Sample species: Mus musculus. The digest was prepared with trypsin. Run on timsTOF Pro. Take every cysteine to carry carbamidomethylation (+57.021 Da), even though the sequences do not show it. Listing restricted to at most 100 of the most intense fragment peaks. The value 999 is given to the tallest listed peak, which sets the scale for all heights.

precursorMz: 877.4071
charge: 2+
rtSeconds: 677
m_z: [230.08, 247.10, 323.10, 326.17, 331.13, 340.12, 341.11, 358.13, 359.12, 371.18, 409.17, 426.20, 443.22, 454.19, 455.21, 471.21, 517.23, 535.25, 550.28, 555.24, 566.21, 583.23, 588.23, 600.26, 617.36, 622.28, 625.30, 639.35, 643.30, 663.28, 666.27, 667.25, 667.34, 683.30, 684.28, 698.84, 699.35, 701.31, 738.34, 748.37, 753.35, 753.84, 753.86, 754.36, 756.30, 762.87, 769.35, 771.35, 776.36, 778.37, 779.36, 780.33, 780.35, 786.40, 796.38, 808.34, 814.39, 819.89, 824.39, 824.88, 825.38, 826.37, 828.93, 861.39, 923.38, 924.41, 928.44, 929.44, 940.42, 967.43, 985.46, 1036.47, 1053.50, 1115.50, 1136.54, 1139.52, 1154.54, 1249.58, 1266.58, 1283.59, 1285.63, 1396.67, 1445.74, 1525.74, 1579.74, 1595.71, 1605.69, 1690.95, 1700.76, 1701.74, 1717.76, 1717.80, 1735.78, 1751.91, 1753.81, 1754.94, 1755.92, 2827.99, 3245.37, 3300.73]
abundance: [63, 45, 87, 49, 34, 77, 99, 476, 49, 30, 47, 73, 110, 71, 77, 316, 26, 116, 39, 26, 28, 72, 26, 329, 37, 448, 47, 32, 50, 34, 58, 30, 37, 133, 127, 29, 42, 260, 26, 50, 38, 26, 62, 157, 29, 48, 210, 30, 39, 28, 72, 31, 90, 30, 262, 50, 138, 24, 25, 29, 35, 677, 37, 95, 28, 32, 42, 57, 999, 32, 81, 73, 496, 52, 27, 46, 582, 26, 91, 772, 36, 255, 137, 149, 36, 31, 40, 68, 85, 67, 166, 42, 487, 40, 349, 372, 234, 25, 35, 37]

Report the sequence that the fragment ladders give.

From precursor m/z 877.4071 and charge 2+, the neutral mass comes to 1752.800 Da.

Stepping through the y ions from the C-terminus, beginning from water plus a proton (19.018):
y ion 535.25: +516.23 = residues left unassigned
y ion 622.28: +87.03 = S
y ion 769.35: +147.07 = F
y ion 826.37: +57.02 = G
y ion 940.42: +114.05 = N
y ion 1053.50: +113.08 = L/I
y ion 1154.54: +101.04 = T
y ion 1283.59: +129.05 = E
y ion 1396.67: +113.08 = L/I
Spacing between the final y ion and MH+: 357.14 = residues left unassigned

b ladder, starting at 1.007 for a proton, read from the N-terminus:
b2 230.08: +229.07 = a gap that fits D + N (order open)
b3 358.13: +128.05 = Q
b4 471.21: +113.08 = L/I
b5 600.26: +129.05 = E
b6 701.31: +101.05 = T
b7 814.39: +113.08 = L/I
b8 928.44: +114.05 = N
b9 985.46: +57.02 = G

So far the sequence reads (229.07 Da)QLETLNGFS(516.23 Da), with masses in place of the unread parts. Leu and Ile weigh the same, so both are written L.

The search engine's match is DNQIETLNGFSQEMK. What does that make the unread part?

The gap of 229.07 is DN, calculated 229.070.
The gap of 516.23 is QEMK, calculated 516.237.
Its calculated mass is 1752.799 Da, and the precursor gives 1752.800.

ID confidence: confident
Explained peaks: 940.42 y8, 1283.59 y11, 826.37 y7, 1154.54 y10, 1053.50 y9, 358.13 b3, 622.28 y5, 1753.81 parent, 600.26 b5, 471.21 b4, 796.38 b7-H2O, 701.31 b6, 1396.67 y12, 769.35 y6, 754.36 y13-NH3²⁺, 814.39 b7, 683.30 b6-H2O, 684.28 b6-NH3, 535.25 y4, 443.22 a4, 341.11 b3-NH3, 985.46 b9, 340.12 b3-H2O, 1036.47 y9-NH3, 583.23 b5-NH3, 454.19 b4-NH3, 230.08 b2, 753.86 y13-H2O²⁺, 1115.50 b10-NH3, 762.87 y13²⁺, 699.35 y12²⁺+i, 928.44 b8, 786.40 a7, 698.84 y12²⁺, 923.38 y8-NH3, 1136.54 y10-H2O, 819.89 y14²⁺